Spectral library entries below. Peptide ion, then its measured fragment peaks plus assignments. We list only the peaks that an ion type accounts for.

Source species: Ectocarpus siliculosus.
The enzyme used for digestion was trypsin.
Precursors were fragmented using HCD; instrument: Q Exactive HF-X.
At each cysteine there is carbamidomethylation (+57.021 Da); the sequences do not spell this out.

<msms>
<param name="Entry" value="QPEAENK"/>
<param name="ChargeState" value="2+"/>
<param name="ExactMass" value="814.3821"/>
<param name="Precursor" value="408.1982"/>
<mz>70.066 84.045 84.082 102.056 129.103 130.087 147.113 208.108 209.093 226.120 244.131 261.157 337.153 338.134 372.189 399.194 461.235 537.232 572.269 590.277</mz>
<h>23 19 31 48 90 22 41 30 88 34 16 57 17 26 18 100 25 27 25 19</h>
<ann>"immonium P" "immonium E-H2O" "immonium K-NH3" "immonium E" "y1-H2O+" "y1-NH3+" "y1+" "b2-H2O+" "b2-NH3+" "b2+" "y2-NH3+" "y2+" "b3-H2O+" "b3-NH3+" "y3-H2O+" "precursor-H2O++" "y4+" "b5-H2O+" "y5-H2O+" "y5+"</ann>
</msms>
Estimated confidence: 99%

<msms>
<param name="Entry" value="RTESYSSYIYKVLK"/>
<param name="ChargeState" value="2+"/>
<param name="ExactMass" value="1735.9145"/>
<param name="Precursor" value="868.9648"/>
<mz>129.102 130.087 136.076 147.113 260.197 292.165 341.255 359.265 478.711 487.360 504.320 544.256 650.422 730.363 730.865 739.369 781.907 782.415 795.912 811.357 859.962 860.456 974.418 1059.509 1087.504 1222.574 1250.569 1378.662 1477.730</mz>
<h>100 6 40 17 29 48 8 30 7 11 8 6 10 30 31 98 8 8 31 8 13 26 27 14 70 11 56 30 10</h>
<ann>"y1-H2O+" "y1-NH3+" "immonium Y" "y1+" "y2+" "int. YK" "y3-H2O+" "y3+" "b8-H2O++" "y4+" "int. IYKV" "b9++" "y5+" "b12-H2O++" "b12-H2O++ 13C" "b12++" "y13-H2O++" "y13-H2O++ 13C" "b13++" "b7+" "precursor-H2O++" "precursor-NH3++" "b8+" "a9+" "b9+" "a10+" "b10+" "b11+" "b12+"</ann>
</msms>
Estimated confidence: 99%

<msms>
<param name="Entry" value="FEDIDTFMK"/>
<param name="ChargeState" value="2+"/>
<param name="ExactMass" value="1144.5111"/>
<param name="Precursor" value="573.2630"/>
<mz>84.045 84.081 86.097 102.055 104.053 120.081 129.102 130.086 147.113 201.123 229.118 249.123 277.118 278.153 392.145 425.222 445.192 526.266 641.290 754.377 869.405 998.448</mz>
<h>4 11 21 7 3 100 16 4 8 5 3 41 12 7 6 5 4 6 6 4 16 5</h>
<ann>"immonium E-H2O" "immonium K-NH3" "immonium L/I" "immonium E" "immonium M" "immonium F" "y1-H2O+" "y1-NH3+" "y1+" "int. DI-CO" "int. DI" "a2+" "b2+" "y2+" "b3+" "y3+" "int. DIDT" "y4+" "y5+" "y6+" "y7+" "y8+"</ann>
</msms>
Estimated confidence: 99%

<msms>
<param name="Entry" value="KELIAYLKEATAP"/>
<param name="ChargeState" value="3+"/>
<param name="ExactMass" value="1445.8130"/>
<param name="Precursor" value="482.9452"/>
<mz>116.071 136.076 187.108 240.134 258.145 371.229 555.350 718.414 831.496</mz>
<h>100 19 10 7 6 7 5 7 8</h>
<ann>"y1+" "immonium Y" "y2+" "b2-H2O+" "b2+" "b3+" "b5+" "b6+" "b7+"</ann>
</msms>
Estimated confidence: 99%